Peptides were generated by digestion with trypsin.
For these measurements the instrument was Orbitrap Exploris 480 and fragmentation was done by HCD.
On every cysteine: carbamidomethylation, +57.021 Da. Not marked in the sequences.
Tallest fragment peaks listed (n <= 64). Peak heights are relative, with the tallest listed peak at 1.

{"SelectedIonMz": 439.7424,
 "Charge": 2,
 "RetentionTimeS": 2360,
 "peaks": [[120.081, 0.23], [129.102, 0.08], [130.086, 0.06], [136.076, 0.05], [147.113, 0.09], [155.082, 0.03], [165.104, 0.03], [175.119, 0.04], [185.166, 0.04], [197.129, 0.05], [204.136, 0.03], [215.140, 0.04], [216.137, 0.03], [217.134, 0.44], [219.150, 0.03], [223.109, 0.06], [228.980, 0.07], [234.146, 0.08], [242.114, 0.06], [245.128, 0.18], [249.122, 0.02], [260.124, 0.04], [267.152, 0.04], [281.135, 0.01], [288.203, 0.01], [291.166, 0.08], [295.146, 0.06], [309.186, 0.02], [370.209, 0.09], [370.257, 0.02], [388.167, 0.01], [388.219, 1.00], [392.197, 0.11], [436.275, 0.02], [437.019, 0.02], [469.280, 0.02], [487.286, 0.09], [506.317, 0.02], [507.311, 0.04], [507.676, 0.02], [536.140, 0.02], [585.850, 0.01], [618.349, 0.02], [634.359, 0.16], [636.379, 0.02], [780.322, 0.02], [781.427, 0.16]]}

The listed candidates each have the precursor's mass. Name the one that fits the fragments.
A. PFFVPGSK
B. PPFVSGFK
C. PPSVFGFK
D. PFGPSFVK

A. Compare the matched b and y ions: 9 for A, 2 for B, 2 for C and 4 for D.

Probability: 99%
Ion assignments:
388.22 → y4
217.13 → a2
120.08 → immonium F
245.13 → b2
634.36 → y6
781.43 → y7
392.20 → b3
487.29 → y5
370.21 → y4-H2O
147.11 → y1
129.10 → y1-H2O
234.15 → y2
291.17 → y3
295.15 → int. FF
242.11 → int. PGS
130.09 → y1-NH3
197.13 → int. VP
267.15 → int. FF-CO
216.14 → y2-H2O
155.08 → int. PG
469.28 → y5-H2O